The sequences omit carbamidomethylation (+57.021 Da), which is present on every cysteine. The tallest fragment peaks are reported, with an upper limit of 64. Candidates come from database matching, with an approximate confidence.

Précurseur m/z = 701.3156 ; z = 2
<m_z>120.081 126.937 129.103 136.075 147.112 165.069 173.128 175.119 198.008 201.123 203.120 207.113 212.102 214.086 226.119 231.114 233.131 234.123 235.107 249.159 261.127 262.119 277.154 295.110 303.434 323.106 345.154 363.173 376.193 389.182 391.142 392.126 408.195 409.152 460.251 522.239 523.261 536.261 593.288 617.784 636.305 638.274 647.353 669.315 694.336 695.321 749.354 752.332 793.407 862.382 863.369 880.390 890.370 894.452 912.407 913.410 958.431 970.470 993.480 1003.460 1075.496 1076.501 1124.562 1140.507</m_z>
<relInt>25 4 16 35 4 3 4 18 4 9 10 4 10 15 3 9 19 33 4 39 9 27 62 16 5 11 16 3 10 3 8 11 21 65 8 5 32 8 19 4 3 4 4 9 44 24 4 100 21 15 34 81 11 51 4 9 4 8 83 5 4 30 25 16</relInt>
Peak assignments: 175.119 y1 | 376.193 y3 | 523.261 y4 | 752.332 y7 | 880.390 y8 | 993.480 y9 | 1140.507 y10 | 262.119 b2 | 409.152 b3 | 522.239 b4 | 862.382 y8-H2O | 863.369 y8-NH3 | 345.154 b3-CH4SO | 391.142 b3-H2O | 392.126 b3-NH3 | 234.123 a2 | 669.315 p-CH4SO++ | 207.113 int(FS-CO) | 233.131 int(M(ox)I-CO) | 235.107 int(FS) | 261.127 int(M(ox)I) | 295.110 int(FM(ox)) | 389.182 int(M(ox)IQ) | 408.195 int(FM(ox)I) | 120.081 immonium F
Sequences that fit:
1. NFM(ox)IQGGDFSNR (prob. 0.99)
Calculated mass: 1400.6143 Da
Precursor mass error: +1.7 ppm
Specificity: one end was not made by the enzyme

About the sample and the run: Peptides were produced with trypsin as the protease. Dissociation method: HCD.